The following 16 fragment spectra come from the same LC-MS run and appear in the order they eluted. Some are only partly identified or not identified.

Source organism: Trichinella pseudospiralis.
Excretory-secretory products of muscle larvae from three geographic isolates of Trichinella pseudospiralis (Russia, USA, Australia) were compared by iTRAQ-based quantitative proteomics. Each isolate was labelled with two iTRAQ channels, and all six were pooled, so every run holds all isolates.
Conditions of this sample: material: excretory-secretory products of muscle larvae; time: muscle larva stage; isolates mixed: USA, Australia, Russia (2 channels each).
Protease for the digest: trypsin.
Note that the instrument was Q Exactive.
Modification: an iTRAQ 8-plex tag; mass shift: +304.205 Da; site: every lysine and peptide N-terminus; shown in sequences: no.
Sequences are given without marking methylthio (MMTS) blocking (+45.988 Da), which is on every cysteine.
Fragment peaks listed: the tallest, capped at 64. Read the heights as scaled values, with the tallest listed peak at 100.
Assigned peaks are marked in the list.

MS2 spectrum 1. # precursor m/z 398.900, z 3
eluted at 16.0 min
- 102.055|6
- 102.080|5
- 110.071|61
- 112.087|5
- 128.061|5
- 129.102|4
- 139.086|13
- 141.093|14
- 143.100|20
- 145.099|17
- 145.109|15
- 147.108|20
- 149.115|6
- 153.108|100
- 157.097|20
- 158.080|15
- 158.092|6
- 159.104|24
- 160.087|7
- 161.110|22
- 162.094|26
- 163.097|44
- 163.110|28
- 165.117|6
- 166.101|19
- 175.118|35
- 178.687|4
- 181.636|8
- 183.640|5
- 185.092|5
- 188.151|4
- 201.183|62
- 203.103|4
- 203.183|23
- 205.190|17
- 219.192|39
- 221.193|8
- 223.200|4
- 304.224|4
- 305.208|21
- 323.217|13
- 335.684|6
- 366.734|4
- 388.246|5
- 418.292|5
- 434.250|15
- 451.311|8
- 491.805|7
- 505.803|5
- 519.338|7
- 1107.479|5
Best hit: unknown

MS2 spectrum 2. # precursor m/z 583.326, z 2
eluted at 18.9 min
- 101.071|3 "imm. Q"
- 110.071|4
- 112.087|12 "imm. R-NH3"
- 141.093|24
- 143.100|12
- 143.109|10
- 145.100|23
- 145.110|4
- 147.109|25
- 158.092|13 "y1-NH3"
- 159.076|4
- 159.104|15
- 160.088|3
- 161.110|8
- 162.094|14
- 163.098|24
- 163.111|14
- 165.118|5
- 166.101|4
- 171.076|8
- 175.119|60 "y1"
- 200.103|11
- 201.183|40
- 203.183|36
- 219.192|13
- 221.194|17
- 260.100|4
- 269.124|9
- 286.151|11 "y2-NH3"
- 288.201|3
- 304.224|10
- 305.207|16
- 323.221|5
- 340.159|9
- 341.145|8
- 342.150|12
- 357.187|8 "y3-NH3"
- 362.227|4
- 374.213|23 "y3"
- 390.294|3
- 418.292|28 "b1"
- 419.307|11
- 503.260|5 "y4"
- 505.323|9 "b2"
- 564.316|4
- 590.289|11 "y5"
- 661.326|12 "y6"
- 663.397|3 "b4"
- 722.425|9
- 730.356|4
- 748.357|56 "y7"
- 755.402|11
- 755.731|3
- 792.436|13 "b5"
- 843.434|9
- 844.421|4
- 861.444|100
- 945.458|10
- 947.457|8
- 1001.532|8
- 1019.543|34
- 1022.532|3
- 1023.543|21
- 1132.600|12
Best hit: LSASEAQR
Est. probability: 95%
Molecular formula: C41[13C]7H84N15[15N]O17
Organism: Trichinella pseudospiralis

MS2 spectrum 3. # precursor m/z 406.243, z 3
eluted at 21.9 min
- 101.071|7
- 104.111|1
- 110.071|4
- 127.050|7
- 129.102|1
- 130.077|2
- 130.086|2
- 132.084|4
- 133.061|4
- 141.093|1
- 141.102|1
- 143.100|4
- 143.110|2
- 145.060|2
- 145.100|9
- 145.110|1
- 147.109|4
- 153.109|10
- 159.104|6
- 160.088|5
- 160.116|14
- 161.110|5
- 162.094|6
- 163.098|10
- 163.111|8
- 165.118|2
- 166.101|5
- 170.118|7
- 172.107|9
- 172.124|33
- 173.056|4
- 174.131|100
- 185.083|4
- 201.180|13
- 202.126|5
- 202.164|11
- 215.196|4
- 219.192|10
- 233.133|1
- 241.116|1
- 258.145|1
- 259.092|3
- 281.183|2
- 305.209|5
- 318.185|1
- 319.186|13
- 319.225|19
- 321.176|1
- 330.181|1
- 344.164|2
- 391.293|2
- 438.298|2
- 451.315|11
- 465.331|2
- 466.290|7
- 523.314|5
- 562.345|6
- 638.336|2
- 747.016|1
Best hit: none found

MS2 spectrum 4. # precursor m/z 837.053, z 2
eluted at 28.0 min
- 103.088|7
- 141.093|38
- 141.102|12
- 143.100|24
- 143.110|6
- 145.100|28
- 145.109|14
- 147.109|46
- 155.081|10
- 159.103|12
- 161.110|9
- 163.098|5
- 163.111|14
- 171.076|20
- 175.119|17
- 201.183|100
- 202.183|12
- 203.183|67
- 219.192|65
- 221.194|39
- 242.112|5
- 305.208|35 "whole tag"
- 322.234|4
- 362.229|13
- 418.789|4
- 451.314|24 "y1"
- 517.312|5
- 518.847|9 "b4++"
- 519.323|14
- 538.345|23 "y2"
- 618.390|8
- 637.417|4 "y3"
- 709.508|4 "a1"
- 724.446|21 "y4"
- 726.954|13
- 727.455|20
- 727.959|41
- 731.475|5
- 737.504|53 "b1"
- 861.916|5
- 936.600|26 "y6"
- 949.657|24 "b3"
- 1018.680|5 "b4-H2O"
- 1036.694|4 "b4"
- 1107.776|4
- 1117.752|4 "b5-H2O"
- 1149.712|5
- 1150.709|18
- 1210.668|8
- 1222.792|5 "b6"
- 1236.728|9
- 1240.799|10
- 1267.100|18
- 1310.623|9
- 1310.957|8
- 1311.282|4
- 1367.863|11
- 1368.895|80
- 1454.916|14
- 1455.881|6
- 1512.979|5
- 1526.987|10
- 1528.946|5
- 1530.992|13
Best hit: KVISVSK
Est. probability: 75%

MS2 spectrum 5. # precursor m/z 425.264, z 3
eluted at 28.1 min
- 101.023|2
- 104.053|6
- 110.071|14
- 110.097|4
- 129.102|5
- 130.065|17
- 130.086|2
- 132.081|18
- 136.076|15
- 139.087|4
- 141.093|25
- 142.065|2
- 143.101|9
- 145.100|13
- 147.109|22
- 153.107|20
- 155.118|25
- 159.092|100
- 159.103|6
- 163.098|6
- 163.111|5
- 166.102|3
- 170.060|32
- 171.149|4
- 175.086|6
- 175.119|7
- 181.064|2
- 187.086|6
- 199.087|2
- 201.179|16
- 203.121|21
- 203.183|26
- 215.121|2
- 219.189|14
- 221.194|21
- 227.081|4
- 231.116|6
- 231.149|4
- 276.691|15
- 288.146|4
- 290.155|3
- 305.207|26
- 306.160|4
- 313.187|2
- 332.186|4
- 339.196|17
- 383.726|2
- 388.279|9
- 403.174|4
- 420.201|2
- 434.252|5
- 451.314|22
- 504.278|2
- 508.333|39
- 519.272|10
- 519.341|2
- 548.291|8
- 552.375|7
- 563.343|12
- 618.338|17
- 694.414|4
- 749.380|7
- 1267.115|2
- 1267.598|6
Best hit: none found

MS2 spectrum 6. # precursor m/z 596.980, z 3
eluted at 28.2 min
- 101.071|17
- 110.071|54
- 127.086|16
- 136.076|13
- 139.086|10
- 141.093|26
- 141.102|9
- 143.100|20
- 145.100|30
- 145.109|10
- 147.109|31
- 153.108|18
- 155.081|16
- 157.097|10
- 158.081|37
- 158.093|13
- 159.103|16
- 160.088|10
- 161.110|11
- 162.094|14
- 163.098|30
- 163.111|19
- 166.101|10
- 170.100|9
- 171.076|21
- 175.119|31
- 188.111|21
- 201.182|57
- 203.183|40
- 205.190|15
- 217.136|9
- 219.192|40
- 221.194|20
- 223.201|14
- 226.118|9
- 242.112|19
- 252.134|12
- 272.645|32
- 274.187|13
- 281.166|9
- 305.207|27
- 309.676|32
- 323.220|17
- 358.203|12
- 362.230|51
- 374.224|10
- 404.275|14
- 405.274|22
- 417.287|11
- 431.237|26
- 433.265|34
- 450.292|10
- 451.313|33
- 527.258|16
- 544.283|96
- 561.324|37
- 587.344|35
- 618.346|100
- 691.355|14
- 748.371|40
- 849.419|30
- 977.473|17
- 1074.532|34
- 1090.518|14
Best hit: no confident match

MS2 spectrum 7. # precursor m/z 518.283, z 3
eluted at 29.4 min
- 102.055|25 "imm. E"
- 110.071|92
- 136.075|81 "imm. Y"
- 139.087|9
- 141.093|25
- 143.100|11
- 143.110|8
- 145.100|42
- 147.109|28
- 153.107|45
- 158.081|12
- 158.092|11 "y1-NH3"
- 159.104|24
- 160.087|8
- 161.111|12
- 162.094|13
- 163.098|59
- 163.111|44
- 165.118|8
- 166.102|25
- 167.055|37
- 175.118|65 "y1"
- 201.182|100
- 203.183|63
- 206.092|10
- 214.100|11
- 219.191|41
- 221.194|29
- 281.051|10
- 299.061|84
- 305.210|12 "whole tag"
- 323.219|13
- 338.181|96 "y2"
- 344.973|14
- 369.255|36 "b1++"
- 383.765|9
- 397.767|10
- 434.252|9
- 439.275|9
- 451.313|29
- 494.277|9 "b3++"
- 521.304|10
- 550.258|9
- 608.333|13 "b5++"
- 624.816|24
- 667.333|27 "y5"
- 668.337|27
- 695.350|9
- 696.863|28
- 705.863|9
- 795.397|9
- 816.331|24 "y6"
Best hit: KCTVEYR
Est. probability: 75%

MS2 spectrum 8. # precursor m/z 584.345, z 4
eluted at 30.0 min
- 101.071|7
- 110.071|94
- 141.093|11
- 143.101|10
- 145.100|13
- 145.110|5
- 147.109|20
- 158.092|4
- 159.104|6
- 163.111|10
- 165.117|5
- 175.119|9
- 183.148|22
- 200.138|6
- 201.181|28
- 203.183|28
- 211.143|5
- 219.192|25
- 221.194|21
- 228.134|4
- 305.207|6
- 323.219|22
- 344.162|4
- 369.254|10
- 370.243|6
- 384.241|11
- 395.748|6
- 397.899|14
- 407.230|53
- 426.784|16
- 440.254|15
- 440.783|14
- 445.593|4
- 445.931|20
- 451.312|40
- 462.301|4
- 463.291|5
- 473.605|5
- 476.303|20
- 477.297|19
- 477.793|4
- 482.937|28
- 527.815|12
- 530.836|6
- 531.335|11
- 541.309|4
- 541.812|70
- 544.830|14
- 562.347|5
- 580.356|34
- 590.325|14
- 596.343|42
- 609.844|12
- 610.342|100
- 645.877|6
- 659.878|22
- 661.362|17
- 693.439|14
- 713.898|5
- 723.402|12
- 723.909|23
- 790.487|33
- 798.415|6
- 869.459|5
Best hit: no confident match

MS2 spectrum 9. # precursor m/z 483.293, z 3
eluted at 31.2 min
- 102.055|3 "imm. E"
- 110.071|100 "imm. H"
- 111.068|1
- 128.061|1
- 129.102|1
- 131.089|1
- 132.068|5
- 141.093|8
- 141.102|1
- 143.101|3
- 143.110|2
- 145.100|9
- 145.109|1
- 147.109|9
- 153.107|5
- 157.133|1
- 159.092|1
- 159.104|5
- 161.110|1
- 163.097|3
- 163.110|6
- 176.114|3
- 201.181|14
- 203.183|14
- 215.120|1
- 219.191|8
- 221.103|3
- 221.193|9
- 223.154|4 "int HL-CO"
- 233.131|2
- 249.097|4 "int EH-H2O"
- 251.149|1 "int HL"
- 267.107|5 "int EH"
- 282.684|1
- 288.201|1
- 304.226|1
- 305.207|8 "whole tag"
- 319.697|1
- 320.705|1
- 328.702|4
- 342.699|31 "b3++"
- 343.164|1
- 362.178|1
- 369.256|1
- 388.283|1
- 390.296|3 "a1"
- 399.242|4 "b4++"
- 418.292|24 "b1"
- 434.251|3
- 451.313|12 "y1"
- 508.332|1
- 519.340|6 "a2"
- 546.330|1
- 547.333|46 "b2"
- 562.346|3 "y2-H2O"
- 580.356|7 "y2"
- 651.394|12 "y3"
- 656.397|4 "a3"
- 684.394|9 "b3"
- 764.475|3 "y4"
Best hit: LEHLAEK
Est. probability: 99%
Molecular formula: C51[13C]14H110N16[15N]2O18
Organism: Trichinella pseudospiralis

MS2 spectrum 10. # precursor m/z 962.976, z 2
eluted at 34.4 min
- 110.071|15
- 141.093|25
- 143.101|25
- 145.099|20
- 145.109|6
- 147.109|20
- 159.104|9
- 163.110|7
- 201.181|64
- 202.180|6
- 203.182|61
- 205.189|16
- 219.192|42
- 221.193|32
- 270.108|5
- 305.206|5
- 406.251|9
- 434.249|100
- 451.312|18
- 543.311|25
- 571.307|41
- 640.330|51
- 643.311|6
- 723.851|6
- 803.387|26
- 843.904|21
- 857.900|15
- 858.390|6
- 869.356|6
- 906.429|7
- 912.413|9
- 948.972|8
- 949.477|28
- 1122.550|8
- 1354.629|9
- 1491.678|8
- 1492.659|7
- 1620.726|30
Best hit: unknown

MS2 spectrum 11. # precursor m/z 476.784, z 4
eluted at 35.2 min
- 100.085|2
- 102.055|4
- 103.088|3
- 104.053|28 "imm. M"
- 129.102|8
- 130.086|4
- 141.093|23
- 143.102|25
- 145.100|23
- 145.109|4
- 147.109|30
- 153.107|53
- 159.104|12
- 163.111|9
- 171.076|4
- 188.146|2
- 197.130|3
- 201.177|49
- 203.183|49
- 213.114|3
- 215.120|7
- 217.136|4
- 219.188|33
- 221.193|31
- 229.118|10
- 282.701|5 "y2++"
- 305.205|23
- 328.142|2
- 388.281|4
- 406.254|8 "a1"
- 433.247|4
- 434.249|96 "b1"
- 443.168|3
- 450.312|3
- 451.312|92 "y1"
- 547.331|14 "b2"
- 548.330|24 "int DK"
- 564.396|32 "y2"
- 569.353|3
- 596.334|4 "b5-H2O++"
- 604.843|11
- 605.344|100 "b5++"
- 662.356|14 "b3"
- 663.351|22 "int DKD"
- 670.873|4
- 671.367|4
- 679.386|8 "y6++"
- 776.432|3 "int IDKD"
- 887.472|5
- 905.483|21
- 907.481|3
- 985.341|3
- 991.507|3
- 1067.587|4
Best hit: EIDKDMLK
Est. probability: 90%
Molecular formula: C63[13C]21H146N19[15N]3O24S

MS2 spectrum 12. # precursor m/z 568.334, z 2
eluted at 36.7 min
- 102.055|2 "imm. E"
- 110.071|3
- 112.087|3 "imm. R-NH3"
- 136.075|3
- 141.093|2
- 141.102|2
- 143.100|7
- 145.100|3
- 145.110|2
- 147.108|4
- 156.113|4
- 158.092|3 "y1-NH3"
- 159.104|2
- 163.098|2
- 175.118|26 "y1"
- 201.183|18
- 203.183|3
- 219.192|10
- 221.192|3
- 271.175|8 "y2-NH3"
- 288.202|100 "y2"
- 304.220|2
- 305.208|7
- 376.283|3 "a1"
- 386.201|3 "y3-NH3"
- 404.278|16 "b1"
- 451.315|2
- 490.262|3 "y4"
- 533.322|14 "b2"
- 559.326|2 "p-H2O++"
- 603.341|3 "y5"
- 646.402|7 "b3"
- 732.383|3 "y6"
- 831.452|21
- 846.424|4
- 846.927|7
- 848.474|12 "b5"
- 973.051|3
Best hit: VEISDLR
Est. probability: 80%

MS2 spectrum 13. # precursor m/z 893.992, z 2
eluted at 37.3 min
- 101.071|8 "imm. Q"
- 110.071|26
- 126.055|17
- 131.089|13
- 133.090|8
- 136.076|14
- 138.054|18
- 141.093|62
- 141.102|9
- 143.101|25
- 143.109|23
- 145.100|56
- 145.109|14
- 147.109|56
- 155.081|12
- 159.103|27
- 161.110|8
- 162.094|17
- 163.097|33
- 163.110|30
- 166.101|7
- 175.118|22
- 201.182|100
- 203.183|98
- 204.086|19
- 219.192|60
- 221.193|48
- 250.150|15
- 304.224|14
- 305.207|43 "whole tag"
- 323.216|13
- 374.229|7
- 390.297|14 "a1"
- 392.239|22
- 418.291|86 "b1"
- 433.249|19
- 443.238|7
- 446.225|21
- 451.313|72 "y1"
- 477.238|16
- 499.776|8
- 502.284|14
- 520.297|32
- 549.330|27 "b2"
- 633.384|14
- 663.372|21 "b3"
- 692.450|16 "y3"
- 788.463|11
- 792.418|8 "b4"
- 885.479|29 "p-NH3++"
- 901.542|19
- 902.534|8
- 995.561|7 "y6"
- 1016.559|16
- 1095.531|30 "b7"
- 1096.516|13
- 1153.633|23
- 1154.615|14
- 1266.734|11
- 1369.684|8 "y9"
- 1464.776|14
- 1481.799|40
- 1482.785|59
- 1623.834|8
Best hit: LMNESTDLQK
Est. probability: 65%

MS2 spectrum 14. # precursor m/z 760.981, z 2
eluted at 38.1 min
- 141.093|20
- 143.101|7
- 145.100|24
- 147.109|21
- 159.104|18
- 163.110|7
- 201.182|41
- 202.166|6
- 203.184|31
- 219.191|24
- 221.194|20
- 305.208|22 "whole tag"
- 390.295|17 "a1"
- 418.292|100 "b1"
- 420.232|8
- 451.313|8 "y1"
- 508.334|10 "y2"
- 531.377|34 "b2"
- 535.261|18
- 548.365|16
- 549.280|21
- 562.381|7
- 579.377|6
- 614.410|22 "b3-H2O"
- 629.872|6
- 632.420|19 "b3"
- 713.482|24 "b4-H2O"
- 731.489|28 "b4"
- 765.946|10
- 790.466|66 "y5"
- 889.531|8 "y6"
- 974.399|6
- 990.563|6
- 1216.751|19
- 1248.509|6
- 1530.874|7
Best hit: LITVPNAGK
Est. probability: 98%
Molecular formula: C55[13C]14H121N17[15N]2O18

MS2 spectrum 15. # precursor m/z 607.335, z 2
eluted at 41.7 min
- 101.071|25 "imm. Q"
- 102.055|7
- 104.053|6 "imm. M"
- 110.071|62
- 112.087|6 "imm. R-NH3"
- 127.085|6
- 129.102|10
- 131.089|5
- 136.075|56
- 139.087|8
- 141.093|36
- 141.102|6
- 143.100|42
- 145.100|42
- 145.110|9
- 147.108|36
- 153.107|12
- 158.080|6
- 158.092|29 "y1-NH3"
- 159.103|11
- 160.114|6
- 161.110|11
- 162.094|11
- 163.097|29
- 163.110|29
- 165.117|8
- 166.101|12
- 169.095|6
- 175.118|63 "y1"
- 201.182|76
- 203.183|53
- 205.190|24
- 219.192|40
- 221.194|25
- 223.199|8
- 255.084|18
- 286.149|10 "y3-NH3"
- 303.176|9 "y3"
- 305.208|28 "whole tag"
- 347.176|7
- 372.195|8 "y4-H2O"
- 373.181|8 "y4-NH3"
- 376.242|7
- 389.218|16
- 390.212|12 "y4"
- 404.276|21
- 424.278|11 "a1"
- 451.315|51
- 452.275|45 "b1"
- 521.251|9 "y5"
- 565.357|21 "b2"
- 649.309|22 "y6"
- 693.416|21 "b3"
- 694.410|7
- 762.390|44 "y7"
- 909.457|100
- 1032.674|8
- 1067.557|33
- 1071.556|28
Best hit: FLQMSGAR
Est. probability: 90%
Molecular formula: C46[13C]7H88N15[15N]O14S

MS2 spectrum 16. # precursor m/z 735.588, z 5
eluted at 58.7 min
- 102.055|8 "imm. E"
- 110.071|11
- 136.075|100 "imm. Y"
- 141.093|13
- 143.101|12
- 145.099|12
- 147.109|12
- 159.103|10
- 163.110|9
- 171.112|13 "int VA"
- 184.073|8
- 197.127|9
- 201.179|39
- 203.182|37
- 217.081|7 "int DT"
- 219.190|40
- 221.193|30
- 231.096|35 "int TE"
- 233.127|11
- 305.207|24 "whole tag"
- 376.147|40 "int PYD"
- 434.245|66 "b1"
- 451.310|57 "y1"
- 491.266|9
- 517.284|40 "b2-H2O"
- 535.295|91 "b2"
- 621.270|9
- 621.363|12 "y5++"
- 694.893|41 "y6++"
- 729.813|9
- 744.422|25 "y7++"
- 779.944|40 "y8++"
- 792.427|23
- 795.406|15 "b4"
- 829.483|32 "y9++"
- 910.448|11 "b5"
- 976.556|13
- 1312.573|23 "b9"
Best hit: ETPYDTDDAYVITEVVAVFDENKK
Est. probability: 90%
Molecular formula: C144[13C]21H257N36[15N]3O54